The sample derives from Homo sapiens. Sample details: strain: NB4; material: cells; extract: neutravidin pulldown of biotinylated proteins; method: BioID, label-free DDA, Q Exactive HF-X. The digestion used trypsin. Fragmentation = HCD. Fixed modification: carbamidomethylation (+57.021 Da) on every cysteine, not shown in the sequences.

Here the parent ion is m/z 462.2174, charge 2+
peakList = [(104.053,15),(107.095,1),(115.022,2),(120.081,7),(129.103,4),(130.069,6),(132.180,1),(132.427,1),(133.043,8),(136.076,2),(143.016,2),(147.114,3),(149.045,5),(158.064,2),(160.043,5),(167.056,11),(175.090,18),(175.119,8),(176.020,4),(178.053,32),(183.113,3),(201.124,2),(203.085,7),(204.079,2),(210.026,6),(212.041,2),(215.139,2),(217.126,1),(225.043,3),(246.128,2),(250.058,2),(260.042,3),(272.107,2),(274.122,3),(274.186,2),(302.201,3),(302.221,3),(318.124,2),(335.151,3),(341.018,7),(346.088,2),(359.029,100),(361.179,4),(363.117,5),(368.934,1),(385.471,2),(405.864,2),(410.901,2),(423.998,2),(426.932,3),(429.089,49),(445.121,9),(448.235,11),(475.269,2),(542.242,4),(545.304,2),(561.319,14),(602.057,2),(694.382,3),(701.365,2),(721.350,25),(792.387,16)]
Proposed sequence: MACLLCR (prob. 0.99)
Molecular formula: C36H66N12O10S3
Calculated monoisotopic mass: 922.4187 Da
Backbone bonds with an ion: 6 of 6
Neutral mass: 922.420 Da
Order not fixed by the main ion series: none
Ion assignments: y1 = 175.119, y2 = 335.151, y3 = 448.235, y4 = 561.319, y5 = 721.350, y5++ = 361.179, y6 = 792.387, b2 = 203.085, b3 = 363.117, y2-NH3 = 318.124, a2 = 175.090, immonium M = 104.053, immonium C(cam) = 133.043